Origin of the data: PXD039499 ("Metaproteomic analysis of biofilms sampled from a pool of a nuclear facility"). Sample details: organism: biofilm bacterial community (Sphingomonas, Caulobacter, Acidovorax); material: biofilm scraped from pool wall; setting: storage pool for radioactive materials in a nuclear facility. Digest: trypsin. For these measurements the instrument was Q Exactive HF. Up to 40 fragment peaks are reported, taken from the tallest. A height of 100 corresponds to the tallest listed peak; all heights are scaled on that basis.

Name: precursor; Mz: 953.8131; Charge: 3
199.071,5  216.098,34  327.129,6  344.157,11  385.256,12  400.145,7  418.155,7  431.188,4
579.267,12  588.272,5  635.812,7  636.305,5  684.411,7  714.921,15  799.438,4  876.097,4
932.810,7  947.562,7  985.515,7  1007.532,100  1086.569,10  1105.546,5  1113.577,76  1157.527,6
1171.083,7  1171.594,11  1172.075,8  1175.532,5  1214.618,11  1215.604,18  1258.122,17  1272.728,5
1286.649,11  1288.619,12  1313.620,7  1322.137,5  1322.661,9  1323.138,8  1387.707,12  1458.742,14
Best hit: IADRM(+15.99)EENLSLLATAETWDNGKPIR
P(correct): 99%
PTMs: oxidation on M5
Elemental formula: C122H199N35O42S
Calculated mass: 2858.4233 Da
Explained intensity: 29%
Bonds covered: 12 of 24
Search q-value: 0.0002
Observed mass: 2858.417 Da
Ion assignments: y10 = 1215.604; y13 = 1458.742; b10-H2O^2 = 579.267; y12 = 1387.707; b11 = 1288.619; y3 = 385.256; y11 = 1286.649; y9 = 1086.569; b11-H2O^2 = 635.812; y6 = 684.411; y8 = 985.515; b10-H2O = 1157.527; b10^2 = 588.272; b11-NH3^2 = 636.305; b10 = 1175.532; b7^2 = 431.188; y7 = 799.438